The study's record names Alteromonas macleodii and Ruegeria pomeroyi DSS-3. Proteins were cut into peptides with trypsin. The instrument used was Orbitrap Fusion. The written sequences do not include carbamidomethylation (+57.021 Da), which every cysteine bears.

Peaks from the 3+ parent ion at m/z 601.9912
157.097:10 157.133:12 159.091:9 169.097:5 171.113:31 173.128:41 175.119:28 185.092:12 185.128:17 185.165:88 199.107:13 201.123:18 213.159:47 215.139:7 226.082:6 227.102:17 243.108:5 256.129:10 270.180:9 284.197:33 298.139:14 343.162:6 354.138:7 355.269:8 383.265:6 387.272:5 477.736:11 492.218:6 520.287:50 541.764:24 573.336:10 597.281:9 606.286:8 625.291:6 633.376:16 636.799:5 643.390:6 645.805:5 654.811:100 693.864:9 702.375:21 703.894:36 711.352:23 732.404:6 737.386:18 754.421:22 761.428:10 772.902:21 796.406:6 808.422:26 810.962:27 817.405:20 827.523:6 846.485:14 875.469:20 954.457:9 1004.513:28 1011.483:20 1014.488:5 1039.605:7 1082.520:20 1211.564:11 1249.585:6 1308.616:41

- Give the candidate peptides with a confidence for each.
  LVAVLPEAGHDEGEVLR
Reliability: 0.99

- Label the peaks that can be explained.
  int(VA) (171.113) | y1 (175.119) | a2 (185.165) | int(PE-CO) (199.107) | b2 (213.159) | int(PE) (227.102) | int(VAV) (270.180) | b3 (284.197) | int(PEA) (298.139) | a4 (355.269) | b4 (383.265) | y3 (387.272) | y8²⁺ (477.736) | int(PEAGH) (492.218) | y10²⁺ (541.764) | y5 (573.336) | y11-H2O²⁺ (597.281) | y11²⁺ (606.286) | y12-H2O²⁺ (645.805) | y12²⁺ (654.811) | y6 (702.375) | y13²⁺ (711.352) | y15²⁺ (796.406) | y7 (817.405) | y8 (954.457) | y9 (1011.483) | y10 (1082.520) | y11 (1211.564) | y12 (1308.616)
Probably co-isolated: SIENQLPFTR, charge 2, m/z 602.82; its peaks: b2 (201.123) | y4 (520.287) | y6 (761.428) | y7 (875.469) | y8 (1004.513)